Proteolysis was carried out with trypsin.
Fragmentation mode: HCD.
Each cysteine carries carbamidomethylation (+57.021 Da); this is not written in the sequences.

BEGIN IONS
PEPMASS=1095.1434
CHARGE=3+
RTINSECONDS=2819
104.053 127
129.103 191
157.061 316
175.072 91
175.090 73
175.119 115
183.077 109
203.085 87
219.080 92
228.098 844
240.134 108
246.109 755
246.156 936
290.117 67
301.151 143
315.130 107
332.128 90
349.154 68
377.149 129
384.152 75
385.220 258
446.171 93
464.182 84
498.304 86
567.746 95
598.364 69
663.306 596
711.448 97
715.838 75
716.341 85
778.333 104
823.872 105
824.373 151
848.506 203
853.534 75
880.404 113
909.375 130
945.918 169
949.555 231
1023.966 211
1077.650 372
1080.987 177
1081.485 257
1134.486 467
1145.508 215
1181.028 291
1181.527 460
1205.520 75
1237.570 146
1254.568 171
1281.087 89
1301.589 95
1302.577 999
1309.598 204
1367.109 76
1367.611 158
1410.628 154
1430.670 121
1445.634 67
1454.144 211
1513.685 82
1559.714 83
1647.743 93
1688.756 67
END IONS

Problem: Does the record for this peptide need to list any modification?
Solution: Yes, it bears deamidation on N26.

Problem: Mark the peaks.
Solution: y1 (175.12), y2 (246.16), y7 (663.31), y8 (778.33), y9 (909.38), y11 (1134.49), y11^2+ (567.75), y12 (1205.52), y13 (1302.58), y14 (1430.67), y14^2+ (715.84), y15 (1559.71), y16 (1688.76), y17^2+ (880.40), y18^2+ (945.92), y20^2+ (1023.97), y21^2+ (1080.99), y22^2+ (1145.51), y23^2+ (1181.03), y24^2+ (1237.57), y25^2+ (1281.09), y26^2+ (1309.60), y27^2+ (1367.11), y28^2+ (1410.63), y29^2+ (1454.14), b2 (175.07), b3 (246.11), b4 (377.15), b5 (464.18), y29-NH3^2+ (1445.63), b2-H2O (157.06), b3-H2O (228.10), b5-H2O (446.17), a4 (349.15), int(AM-CO) (175.09), int(AM) (203.09), int(MS) (219.08), int(SAM) (290.12), int(AEN) (315.13), int(MAE) (332.13), M immonium (104.05), y14^2+ isotope (716.34), y21^2+ isotope (1081.49), y23^2+ isotope (1181.53), y27^2+ isotope (1367.61)

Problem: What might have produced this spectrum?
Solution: SSAMSSDGSLAENGVMAEEKPAPQMN[Deamidated]GSTGDAR
P(correct): 0.99

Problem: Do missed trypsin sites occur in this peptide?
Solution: Count: 0.

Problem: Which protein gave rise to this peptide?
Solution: Constitutive coactivator of PPAR-gamma-like protein 1 (FAM120A, Q9NZB2), residues 1040 to 1072.

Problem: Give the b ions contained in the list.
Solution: b2, b3, b4 and b5.

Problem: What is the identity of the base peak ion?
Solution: The peak at m/z 1302.577 is y13: the last 13 residues (PAPQMNGSTGDAR), charge 1+.